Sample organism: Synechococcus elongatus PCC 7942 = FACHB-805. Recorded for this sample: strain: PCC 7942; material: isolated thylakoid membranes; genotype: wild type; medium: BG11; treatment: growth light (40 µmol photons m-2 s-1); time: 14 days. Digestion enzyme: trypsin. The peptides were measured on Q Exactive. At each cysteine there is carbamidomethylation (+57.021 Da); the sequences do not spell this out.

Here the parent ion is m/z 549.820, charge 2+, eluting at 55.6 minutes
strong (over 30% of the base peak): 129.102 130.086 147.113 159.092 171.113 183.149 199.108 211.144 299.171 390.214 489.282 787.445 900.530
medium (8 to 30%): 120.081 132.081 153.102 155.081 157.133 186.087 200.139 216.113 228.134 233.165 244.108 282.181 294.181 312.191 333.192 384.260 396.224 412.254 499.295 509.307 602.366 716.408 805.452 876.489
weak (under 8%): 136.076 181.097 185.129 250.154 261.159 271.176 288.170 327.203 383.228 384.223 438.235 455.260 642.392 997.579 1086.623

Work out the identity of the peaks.
147.113 -> y1; 333.192 -> y2; 390.214 -> y3; 489.282 -> y4; 602.366 -> y5; 716.408 -> y6; 787.445 -> y7; 900.530 -> y8; 997.579 -> y9; 499.295 -> y9^2+; 199.108 -> b2; 312.191 -> b3; 383.228 -> b4; 129.102 -> y1-H2O; 130.086 -> y1-NH3; 181.097 -> b2-H2O; 294.181 -> b3-H2O; 171.113 -> a2; 157.133 -> internal LA-CO; 183.149 -> internal PL-CO; 185.129 -> internal LA; 186.087 -> internal AN; 200.139 -> internal NI-CO; 211.144 -> internal PL; 216.113 -> internal GW-CO; 228.134 -> internal NI; 244.108 -> internal GW; 282.181 -> internal PLA; 299.171 -> internal LAN; 327.203 -> internal NIV; 384.223 -> internal NIVG; 396.224 -> internal PLAN; 412.254 -> internal LANI; 509.307 -> internal PLANI; 159.092 -> Imm-W

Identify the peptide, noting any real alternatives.
1. TPLANIVGWK, confident

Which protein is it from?
Photosystem I P700 chlorophyll a apoprotein A2 (psaB, Q31LJ1), residues 685 to 694.

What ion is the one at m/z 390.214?
The peak at m/z 390.214 comes from y3, that is, the last 3 residues (GWK), charge 1+.